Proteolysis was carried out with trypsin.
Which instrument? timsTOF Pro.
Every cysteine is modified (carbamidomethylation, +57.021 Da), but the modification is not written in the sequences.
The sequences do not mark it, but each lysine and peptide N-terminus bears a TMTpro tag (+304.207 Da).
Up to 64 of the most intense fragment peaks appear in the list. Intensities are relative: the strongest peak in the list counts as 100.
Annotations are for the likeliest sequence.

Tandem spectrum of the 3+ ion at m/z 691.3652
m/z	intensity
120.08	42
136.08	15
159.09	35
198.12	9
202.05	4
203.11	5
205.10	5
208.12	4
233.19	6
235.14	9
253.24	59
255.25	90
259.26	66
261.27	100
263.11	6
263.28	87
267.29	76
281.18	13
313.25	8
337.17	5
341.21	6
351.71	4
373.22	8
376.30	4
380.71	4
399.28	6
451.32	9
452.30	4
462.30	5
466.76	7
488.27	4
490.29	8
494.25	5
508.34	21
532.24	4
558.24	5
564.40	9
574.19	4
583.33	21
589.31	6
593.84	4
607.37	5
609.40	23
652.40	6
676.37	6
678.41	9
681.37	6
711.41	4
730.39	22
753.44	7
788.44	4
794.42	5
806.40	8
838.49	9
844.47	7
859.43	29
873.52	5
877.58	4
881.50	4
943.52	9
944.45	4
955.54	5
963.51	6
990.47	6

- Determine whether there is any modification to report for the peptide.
  No modifications to list.

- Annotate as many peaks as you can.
  y1 (451.32), y2 (508.34), y3 (609.40), y5 (838.49), b2 (583.33), b3 (730.39), b4 (859.43), b5 (990.47), imm. F (120.08)

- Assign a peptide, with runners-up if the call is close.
  #1 FMFEMPFTQTGK [very strong]